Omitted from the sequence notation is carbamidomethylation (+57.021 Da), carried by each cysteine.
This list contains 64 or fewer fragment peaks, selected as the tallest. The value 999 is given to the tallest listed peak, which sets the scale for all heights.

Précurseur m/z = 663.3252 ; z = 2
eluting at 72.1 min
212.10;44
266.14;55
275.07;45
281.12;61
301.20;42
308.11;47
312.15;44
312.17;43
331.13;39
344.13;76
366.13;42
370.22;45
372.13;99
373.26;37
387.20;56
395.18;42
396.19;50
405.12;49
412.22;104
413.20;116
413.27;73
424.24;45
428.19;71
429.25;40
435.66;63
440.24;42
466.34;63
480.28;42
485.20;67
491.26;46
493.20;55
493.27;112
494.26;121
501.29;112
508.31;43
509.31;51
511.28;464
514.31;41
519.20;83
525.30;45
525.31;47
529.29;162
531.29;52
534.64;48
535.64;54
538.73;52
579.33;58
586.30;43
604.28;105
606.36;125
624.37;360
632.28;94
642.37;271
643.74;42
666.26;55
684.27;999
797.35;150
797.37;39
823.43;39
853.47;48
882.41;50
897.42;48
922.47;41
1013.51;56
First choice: QTVTVLPGGCFF
Probability correct: 0.90
Close rivals: -
PTMs: only the fixed ones
Theoretical neutral mass: 1324.6486 Da
Backbone bonds with an ion: 4 of 11
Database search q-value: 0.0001
Neutral mass: 1324.636 Da
Residues the ladder does not order: Q1-V5, P7-G9
Labelled peaks: b2-18 = 212.10 | int CF = 308.11 | b3-17 = 312.15 | int PGGC = 372.13 | b4-18 = 412.22 | b4-17 = 413.20 | int VTVL = 413.27 | a5 = 501.29 | b5-18 = 511.28 | int PGGCF = 519.20 | b5 = 529.29 | b6-18 = 624.37 | b6 = 642.37 | y6 = 684.27 | y7 = 797.35 | b9 = 853.47 | b10 = 1013.51

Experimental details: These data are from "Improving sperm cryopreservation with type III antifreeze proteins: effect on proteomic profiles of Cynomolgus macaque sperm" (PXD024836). Sample details: organism: Macaca fascicularis; material: sperm. enzyme=trypsin. Mass spectrometer used: timsTOF Pro.